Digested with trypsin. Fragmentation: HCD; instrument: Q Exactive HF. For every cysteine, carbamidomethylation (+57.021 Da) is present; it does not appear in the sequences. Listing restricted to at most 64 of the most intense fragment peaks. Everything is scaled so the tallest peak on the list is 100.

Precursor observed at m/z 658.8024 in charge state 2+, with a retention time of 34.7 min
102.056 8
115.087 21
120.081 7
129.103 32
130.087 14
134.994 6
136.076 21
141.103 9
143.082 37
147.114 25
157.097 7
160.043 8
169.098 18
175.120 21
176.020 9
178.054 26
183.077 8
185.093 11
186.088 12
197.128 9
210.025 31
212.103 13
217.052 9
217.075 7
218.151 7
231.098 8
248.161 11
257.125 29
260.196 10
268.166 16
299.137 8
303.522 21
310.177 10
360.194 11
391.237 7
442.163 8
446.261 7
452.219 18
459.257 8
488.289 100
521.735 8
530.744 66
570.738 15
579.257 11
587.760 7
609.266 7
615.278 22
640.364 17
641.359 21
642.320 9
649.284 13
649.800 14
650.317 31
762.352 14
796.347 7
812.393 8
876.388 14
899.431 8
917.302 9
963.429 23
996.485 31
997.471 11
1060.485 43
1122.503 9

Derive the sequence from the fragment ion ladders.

Precursor at m/z 658.8024 and 2+, hence neutral mass 1315.590 Da.

Start at 19.018 (water plus a proton) and follow the y series from the C-terminus:
y1 147.114: +128.096 = K
y2 248.161: +101.047 = T
y4 452.219: +204.058 = a gap that could be G + M(+15.99)
y5 615.278: +163.059 = Y
y6 762.352: +147.074 = F
y7 876.388: +114.036 = N
y8 963.429: +87.041 = S
y9 1060.485: +97.056 = P
Delta mass, final y ion to intact peptide (MH+): 256.11 = tentatively Q + Q

b series, read from the N-terminus, beginning at a proton (1.007):
b2 143.082: +142.075 = tentatively A + A
b3 257.125: +114.043 = N

So far the sequence reads [142.075 Da]NPSNFY[204.058 Da]TK, with masses in place of the unread parts.

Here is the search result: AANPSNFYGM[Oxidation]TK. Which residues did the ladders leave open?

- AA: calculated 142.074, observed 142.075
- GM[Oxidation]: calculated 204.057, observed 204.058
Peptide mass: 1315.587 Da (calculated).

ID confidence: 99%
Peak identities: 530.744 = y9(2+); 1060.485 = y9; 143.082 = b2; 129.103 = y1-H2O; 996.485 = y9-CH4SO; 257.125 = b3; 147.114 = y1; 963.429 = y8; 615.278 = y5; 115.087 = a2; 136.076 = immonium Y; 452.219 = y4; 876.388 = y7; 130.087 = y1-NH3; 649.800 = prec-H2O(2+); 762.352 = y6; 579.257 = y10-NH3(2+); 248.161 = y2; 899.431 = y8-CH4SO; 299.137 = internal NPS; 812.393 = y7-CH4SO; 521.735 = y9-H2O(2+); 587.760 = y10(2+); 120.081 = immonium F; 609.266 = internal PSNFY